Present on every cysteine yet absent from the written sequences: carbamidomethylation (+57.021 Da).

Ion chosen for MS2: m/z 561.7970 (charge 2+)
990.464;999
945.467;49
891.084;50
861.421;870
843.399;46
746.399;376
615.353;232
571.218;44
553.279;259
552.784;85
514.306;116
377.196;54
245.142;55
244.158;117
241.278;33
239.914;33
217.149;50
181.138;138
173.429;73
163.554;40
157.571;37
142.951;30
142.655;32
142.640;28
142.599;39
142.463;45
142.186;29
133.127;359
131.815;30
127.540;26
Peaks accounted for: 181.138: y1, 244.158: b2-H2O, 245.142: b2-NH3, 377.196: b3, 514.306: y4, 552.784: p-H2O²⁺, 553.279: p-NH3²⁺, 615.353: y5, 746.399: y6, 861.421: y7, 990.464: y8
What it could be:
1. K(+4)EDMTYAVR(+6) | 99%
Elemental formula: C41[13C]6H73[2H]4N13O16S
Monoisotopic mass: 1121.5784 Da
Precursor mass error: +0.9 ppm
Bond coverage: 6 of 8
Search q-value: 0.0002
Protein match: Serine/arginine-rich splicing factor 1 (SRSF1, Q07955)
Species: Homo sapiens

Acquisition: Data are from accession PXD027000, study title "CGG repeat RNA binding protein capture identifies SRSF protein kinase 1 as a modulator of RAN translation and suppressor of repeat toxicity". The sample derives from Homo sapiens. Recorded for this sample: strain: HEK293T; material: cells; extract: FLAG pull-down of PP7-tagged RNA. enzyme=trypsin. Spectra were acquired by HCD fragmentation; the instrument was Orbitrap Fusion.